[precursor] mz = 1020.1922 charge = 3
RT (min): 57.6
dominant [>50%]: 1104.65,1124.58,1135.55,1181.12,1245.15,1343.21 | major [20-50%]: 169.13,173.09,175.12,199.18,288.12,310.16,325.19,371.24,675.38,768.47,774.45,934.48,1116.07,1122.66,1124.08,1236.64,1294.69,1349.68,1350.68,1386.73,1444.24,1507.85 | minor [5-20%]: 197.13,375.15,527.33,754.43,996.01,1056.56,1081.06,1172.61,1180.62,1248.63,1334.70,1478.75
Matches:
- TADSPVQISAVRQEVQTLNSC(cam)VSSVINR (high)
Elemental formula: C126H216N40O46S | Theoretical neutral mass: 3057.5513 Da | Mass error: +1.1 ppm | Matched intensity: 31% | Bonds covered: 12 of 27 | Taxon: Drosophila melanogaster | Order not fixed by the main ion series: T1-A2, P5-Q7, S9-Q16, N19-S20, S23-N27
Fragment annotation: 173.09 b(2)+; 175.12 y(1)+; 288.12 b(3)+; 325.19 int PVQ; 375.15 b(4)+; 675.38 y(6)+; 774.45 y(7)+; 934.48 y(8)+; 1124.08 y(20)++; 1135.55 y(10)+; 1180.62 y(21)++; 1248.63 y(11)+; 1349.68 y(12)+; 1350.68 y(12)+ 13C

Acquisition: The sample derives from Drosophila melanogaster. Sample conditions: material: ovary; genotype: transgenic Zucchini-TurboID; treatment: bait: Zucchini-TurboID; extract: streptavidin-enriched biotinylated peptides. Proteins were proteolysed with trypsin. Acquired on Orbitrap Eclipse with HCD.